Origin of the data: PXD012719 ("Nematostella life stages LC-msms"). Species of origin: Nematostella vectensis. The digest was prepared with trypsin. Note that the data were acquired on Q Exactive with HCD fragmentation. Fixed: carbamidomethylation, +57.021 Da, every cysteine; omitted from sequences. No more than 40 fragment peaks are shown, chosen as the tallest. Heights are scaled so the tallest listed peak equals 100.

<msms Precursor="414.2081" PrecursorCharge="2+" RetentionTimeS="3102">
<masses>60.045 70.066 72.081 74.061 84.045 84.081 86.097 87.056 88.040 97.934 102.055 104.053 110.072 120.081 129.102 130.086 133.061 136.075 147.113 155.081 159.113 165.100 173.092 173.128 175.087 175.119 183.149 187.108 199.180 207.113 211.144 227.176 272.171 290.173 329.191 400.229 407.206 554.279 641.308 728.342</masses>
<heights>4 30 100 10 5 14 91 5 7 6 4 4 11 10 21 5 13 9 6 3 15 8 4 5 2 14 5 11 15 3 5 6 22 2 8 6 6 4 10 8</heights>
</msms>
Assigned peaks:
175.119: y1
407.206: y3
554.279: y4
641.308: y5
728.342: y6
187.108: b2
159.113: a2
60.045: immonium S
72.081: immonium V
74.061: immonium T
104.053: immonium M
120.081: immonium F
Peptide candidates:
  VSSFMTR | 0.99
Modified residues: none
Theoretical neutral mass: 826.4007 Da
Precursor error: +1.1 ppm
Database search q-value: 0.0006
Measured neutral mass: 826.402 Da
Order not fixed by the main ion series: M5-T6